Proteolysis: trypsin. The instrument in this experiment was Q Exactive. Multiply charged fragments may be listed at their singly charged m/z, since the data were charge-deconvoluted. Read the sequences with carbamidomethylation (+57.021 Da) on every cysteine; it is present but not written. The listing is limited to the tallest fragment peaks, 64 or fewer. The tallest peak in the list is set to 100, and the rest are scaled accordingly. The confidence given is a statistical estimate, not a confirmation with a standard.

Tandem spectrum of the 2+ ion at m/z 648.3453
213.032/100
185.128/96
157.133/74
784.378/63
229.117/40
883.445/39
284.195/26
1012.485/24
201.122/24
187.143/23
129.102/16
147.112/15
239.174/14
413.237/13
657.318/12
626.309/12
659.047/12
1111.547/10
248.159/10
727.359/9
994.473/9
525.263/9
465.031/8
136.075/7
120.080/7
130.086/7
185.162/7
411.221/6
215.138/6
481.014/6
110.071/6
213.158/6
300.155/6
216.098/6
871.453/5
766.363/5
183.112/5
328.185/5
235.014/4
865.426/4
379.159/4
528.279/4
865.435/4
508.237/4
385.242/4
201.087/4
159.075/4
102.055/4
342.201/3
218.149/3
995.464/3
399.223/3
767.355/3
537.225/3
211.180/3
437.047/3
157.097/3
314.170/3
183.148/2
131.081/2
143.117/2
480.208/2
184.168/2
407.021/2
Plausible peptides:
1. ALVEVGTTNYTK (prob. 99%)
Error: -0.6 ppm; Intensity explained: 70%; Bonds covered: 10 of 11; Order taken from the database: A1-L2
Ions assigned: [(147.112, "y1"), (248.159, "y2"), (411.221, "y3"), (525.263, "y4"), (626.309, "y5"), (727.359, "y6"), (784.378, "y7"), (883.445, "y8"), (1012.485, "y9"), (1111.547, "y10"), (185.128, "b2"), (284.195, "b3"), (413.237, "b4"), (129.102, "y1-H2O"), (130.086, "y1-NH3"), (508.237, "y4-NH3"), (766.363, "y7-H2O"), (767.355, "y7-NH3"), (865.435, "y8-H2O"), (994.473, "y9-H2O"), (995.464, "y9-NH3"), (157.133, "a2"), (385.242, "a4"), (131.081, "internal GT-CO"), (157.097, "internal VG"), (159.075, "internal GT"), (185.162, "internal LV-CO"), (201.122, "internal VE-CO"), (213.158, "internal LV"), (216.098, "internal TN"), (229.117, "internal VE"), (328.185, "internal VEV"), (342.201, "internal LVE"), (379.159, "internal TNY"), (480.208, "internal TTNY"), (102.055, "imm(E)"), (136.075, "imm(Y)")]